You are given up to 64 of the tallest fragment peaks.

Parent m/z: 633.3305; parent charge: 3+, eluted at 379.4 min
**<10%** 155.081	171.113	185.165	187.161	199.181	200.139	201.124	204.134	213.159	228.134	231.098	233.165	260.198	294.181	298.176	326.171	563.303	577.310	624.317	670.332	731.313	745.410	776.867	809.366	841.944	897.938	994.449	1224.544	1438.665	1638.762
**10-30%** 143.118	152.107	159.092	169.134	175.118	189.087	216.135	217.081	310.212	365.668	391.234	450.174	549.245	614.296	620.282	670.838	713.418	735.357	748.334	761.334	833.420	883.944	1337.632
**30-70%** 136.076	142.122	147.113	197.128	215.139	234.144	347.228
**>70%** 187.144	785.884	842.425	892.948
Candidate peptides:
- ITLTELSERYETDLSK, 99%
Elemental formula: C82H136N20O31; Calculated mass: 1896.9680 Da; Precursor error: +0.9 ppm; Backbone bonds with an ion: 10 of 15; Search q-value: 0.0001; Source protein: Sodium/potassium-transporting ATPase subunit alpha (TRIADDRAFT_63163, B3RIH3); Protein positions: 15-30; Stretches of unproven order: S7-E11, T12-D13
Peak assignments:
136.076: immonium Y
147.113: y1
187.144: a2
189.087: internal SE-CO
197.128: b2-H2O
201.124: internal LS
215.139: b2
216.135: y2-H2O
217.081: internal SE
231.098: internal TE
234.144: y2
310.212: b3-H2O
347.228: y3
563.303: y5
614.296: y10++
670.838: y11++
735.357: y12++
785.884: y13++
833.420: y14-H2O++
842.425: y14++
883.944: y15-H2O++
892.948: y15++

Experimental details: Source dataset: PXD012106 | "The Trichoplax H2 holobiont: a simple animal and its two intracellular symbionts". Sample from Trichoplax sp. H2. Experimental condition: material: whole animals. Protease used: trypsin. Precursors were fragmented using HCD; instrument: Q Exactive.